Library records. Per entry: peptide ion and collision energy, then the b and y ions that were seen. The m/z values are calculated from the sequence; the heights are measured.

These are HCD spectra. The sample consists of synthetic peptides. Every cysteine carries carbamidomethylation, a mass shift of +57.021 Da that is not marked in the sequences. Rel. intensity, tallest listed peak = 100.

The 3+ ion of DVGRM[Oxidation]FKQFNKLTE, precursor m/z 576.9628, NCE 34
148.060|87 y1
215.103|20 b2
249.108|100 y2
362.192|3 y3
428.225|8 b4
440.232|4 y7²⁺
489.745|20 b8²⁺
490.287|5 y4
504.280|8 y8²⁺
563.279|7 b9²⁺
575.261|8 b5
604.330|24 y5
620.301|15 b10²⁺
684.348|35 b11²⁺
722.329|19 b6
740.890|20 b12²⁺
751.398|27 y6
757.893|19 y12²⁺
791.414|7 b13²⁺
850.424|20 b7
879.457|8 y7
978.483|4 b8

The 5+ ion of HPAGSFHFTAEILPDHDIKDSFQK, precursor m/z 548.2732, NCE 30
147.113|6 y1
235.119|13 b2
275.171|2 y2
299.143|1 b6²⁺
367.672|9 b7²⁺
376.701|1 y6²⁺
422.240|1 y3
433.243|8 y7²⁺
441.206|5 b8²⁺
443.886|11 y11³⁺
491.730|15 b9²⁺
509.272|7 y4
527.249|14 b10²⁺
559.285|27 y9²⁺
591.770|100 b11²⁺
597.278|6 b6
616.799|10 y10²⁺
624.299|12 y5
648.312|18 b12²⁺
665.325|94 y11²⁺
721.867|9 y12²⁺
734.337|6 b7
752.394|8 y6
865.478|6 y7
881.405|1 b8
980.505|6 y8
1117.564|1 y9
1158.556|1 b21²⁺
1182.533|3 b11

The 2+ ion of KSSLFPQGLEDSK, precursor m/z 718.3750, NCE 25
147.113|8 y1
216.134|10 b2
234.145|44 y2
303.166|2 b3
349.172|8 y3
416.250|13 b4
478.214|6 y4
563.319|46 b5
648.320|9 y6
776.378|2 y7
788.430|3 b7
845.452|2 b8
873.431|100 y8
958.536|6 b9
1020.500|24 y9
1087.578|3 b10
1133.584|6 y10
1202.605|37 b11
1220.616|12 y11
1289.637|9 b12
1307.648|26 y12

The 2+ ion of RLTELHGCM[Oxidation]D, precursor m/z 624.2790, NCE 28
270.192|5 b2
281.080|50 y2
371.240|5 b3
375.716|11 b6²⁺
404.227|14 b7²⁺
441.111|17 y3
484.243|70 b8²⁺
498.132|36 y4
500.283|33 b4
557.760|48 b9²⁺
613.367|48 b5
635.191|33 y5
748.275|13 y6
750.426|100 b6
807.447|26 b7
967.478|8 b8
978.366|3 y8

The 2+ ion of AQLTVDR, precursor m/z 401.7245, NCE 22
175.119|3 y1
200.103|56 b2
245.635|1 y4²⁺
290.146|3 y2
302.177|2 y5²⁺
313.187|7 b3
366.206|5 y6²⁺
389.214|7 y3
414.235|1 b4
490.262|38 y4
603.346|100 y5
731.405|1 y6

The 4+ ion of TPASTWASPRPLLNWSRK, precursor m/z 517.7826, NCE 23
199.108|37 b2
270.145|9 b3
288.666|4 y4²⁺
345.688|9 y5²⁺
357.177|5 b4
390.246|11 y3
451.930|6 y11³⁺
458.225|3 b5
475.609|5 y12³⁺
528.267|3 b10²⁺
537.635|13 y13³⁺
571.318|18 y14³⁺
576.325|15 y4
600.329|49 y15³⁺
624.008|100 y16³⁺
633.336|22 b12²⁺
633.875|29 y10²⁺
641.339|5 b17³⁺
656.359|56 y17³⁺
677.391|34 y11²⁺
689.878|20 b13²⁺
690.368|22 y5
712.910|43 y12²⁺
715.341|6 b7
746.899|14 b14²⁺
805.949|13 y13²⁺
856.473|5 y14²⁺
899.989|4 y15²⁺

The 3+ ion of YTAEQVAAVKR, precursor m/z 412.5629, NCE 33
175.119|28 y1
201.645|1 y3²⁺
237.163|3 y4²⁺
265.118|9 b2
272.682|6 y5²⁺
303.214|12 y2
322.216|4 y6²⁺
386.245|5 y7²⁺
402.282|18 y3
450.767|5 y8²⁺
465.198|3 b4
473.319|44 y4
486.285|8 y9²⁺
536.809|5 y10²⁺
544.357|100 y5
593.257|3 b5
643.425|56 y6
771.484|31 y7
900.526|14 y8
971.563|2 y9

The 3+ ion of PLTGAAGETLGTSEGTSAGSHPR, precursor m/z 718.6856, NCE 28
175.119|17 y1
211.144|42 b2
272.172|31 y2
312.192|17 b3
369.213|9 b4
406.704|8 y8²⁺
435.215|15 y9²⁺
440.250|14 b5
496.263|6 y4
511.287|19 b6
543.252|9 y11²⁺
553.284|29 y5
622.287|10 y13²⁺
624.321|26 y6
678.829|10 y14²⁺
697.352|20 b8
711.353|33 y7
729.353|16 y15²⁺
798.399|12 b9
812.401|23 y8
822.385|22 y17²⁺
857.903|20 y18²⁺
869.422|51 y9
911.483|15 b10
921.932|36 y20²⁺
972.456|100 y21²⁺
998.465|21 y10
1028.998|15 y22²⁺
1085.497|23 y11
1243.566|16 y13

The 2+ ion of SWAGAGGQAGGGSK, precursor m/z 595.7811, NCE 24
274.119|80 b2
345.156|33 b3
402.177|8 b4
459.225|38 y12²⁺
473.214|24 b5
476.246|6 y6
552.265|7 y13²⁺
661.326|18 y8
718.348|74 y9
789.385|17 y10
846.406|66 y11
917.444|100 y12

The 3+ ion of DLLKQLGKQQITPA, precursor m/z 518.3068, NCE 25
187.108|100 y2
229.118|8 b2
288.155|7 y3
342.202|5 b3
384.734|1 b7²⁺
470.297|2 b4
576.840|8 b10²⁺
598.356|3 b5
633.382|7 b11²⁺
683.906|32 b12²⁺
711.440|11 b6
732.433|3 b13²⁺
768.461|3 b7

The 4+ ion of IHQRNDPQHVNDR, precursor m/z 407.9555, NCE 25
175.119|22 y1
251.150|21 b2
290.146|9 y2
320.662|19 y5²⁺
376.188|11 b9³⁺
382.694|28 b6²⁺
404.189|27 y3
431.220|10 b7²⁺
433.217|83 y7²⁺
460.224|48 y11³⁺
495.249|14 b8²⁺
503.257|36 y4
505.910|100 y12³⁺
563.779|24 b9²⁺
640.316|20 y5
865.427|13 y7

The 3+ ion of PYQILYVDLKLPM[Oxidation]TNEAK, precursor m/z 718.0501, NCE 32
147.113|32 y1
218.150|15 y2
261.123|50 b2
389.182|100 b3
403.689|12 y7²⁺
460.231|3 y8²⁺
461.235|3 y4
502.266|42 b4
562.283|5 y5
580.821|13 y10²⁺
615.350|18 b5
638.334|5 y11²⁺
687.869|14 y12²⁺
769.400|26 y13²⁺
778.413|25 b6
806.371|95 y7
825.942|35 y14²⁺
882.484|20 y15²⁺
919.455|47 y8
946.514|24 y16²⁺
992.509|15 b8
1028.045|13 y17²⁺
1047.550|24 y9
1275.661|7 y11

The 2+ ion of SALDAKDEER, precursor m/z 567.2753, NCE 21
159.076|17 b2
175.119|37 y1
272.160|14 b3
304.162|12 y2
374.185|7 y6²⁺
387.187|34 b4
431.699|24 y7²⁺
433.204|26 y3
458.225|18 b5
488.241|100 y8²⁺
523.759|11 y9²⁺
548.231|30 y4
586.320|5 b6
676.326|27 y5
701.346|16 b7
747.363|36 y6
830.389|14 b8
862.390|38 y7
959.432|33 b9
975.474|11 y8

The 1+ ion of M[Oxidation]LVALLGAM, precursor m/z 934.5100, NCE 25
261.127|19 b2
278.117|3 y3
360.195|37 b3
391.201|8 y4
431.232|58 b4
504.285|15 y5
544.316|100 b5
575.322|17 y6
657.400|79 b6
674.391|6 y7
714.422|38 b7
785.459|54 b8